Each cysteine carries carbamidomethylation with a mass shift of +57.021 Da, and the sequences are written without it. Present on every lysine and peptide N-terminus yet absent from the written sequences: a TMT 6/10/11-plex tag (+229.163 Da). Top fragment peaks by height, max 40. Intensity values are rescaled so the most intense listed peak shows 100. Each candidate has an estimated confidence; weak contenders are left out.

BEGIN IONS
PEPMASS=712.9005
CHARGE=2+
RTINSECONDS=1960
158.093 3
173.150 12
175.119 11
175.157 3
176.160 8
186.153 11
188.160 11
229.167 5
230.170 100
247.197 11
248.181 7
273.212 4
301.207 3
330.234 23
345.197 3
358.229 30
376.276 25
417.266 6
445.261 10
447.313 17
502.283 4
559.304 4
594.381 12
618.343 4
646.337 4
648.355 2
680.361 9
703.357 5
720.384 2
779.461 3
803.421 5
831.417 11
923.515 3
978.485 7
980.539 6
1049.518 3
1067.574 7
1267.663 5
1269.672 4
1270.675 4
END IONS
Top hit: QSGGSGQFAK, 99%
Chemical formula: C56[13C]8H103N15[15N]2O19
Calculated mass: 1423.7825 Da
Mass error: +2.8 ppm
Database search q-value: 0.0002
Neutral mass: 1423.786 Da
Residues whose order the peaks leave open: none
Peak annotations: 230.170 [whole tag] | 330.234 [a1] | 358.229 [b1] | 376.276 [y1] | 417.266 [a2] | 445.261 [b2] | 447.313 [y2] | 502.283 [b3] | 559.304 [b4] | 594.381 [y3] | 618.343 [a5] | 646.337 [b5] | 703.357 [b6] | 779.461 [y5] | 803.421 [a7] | 831.417 [b7] | 923.515 [y7] | 978.485 [b8] | 980.539 [y8] | 1049.518 [b9] | 1067.574 [y9]

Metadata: The biological source of the sample is Emiliania huxleyi. Proteolysis: trypsin. Mass spectrometer Q Exactive HF, fragmentation HCD.